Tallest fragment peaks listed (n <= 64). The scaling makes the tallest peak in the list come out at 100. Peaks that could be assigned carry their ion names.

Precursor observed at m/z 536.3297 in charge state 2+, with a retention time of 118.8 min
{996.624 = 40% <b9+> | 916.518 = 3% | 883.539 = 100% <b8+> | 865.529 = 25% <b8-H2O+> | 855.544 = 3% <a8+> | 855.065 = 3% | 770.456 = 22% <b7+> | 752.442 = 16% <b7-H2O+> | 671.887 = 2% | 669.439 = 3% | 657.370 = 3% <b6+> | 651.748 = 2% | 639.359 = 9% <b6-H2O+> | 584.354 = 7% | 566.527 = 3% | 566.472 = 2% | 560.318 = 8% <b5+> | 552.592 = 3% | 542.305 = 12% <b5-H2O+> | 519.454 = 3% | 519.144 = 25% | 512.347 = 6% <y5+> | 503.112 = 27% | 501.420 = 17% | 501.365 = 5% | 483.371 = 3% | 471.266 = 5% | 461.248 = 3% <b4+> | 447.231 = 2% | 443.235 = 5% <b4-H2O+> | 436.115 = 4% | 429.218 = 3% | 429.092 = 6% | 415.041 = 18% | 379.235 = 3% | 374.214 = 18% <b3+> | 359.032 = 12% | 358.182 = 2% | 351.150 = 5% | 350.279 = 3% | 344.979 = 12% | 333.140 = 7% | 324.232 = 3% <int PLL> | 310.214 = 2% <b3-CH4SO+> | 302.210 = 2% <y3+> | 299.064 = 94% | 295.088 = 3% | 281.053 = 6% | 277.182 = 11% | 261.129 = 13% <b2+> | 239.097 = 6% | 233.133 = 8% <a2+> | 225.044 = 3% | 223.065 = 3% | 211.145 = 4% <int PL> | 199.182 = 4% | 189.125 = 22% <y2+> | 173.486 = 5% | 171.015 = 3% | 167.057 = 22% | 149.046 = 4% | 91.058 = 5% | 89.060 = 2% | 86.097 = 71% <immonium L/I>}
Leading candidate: M(ox)LLSVPLLLG (99%)
Chemical formula: C50H90N10O13S | Error: +3.6 ppm | Bonds covered: 8 of 9 | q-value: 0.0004 | Protein: Calreticulin (CALR, P27797)

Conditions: Taxonomy: Homo sapiens. Recorded for this sample: run type: fraction series; strain: SK-N-MC expressing HLA-A*02:01; material: cells; health: Ewing sarcoma; treatment: untreated; extract: HLA class I peptides (bb7.2 immunoprecipitation); fraction: 6. Digestion protocol: none (no protease). Which instrument? Orbitrap Fusion.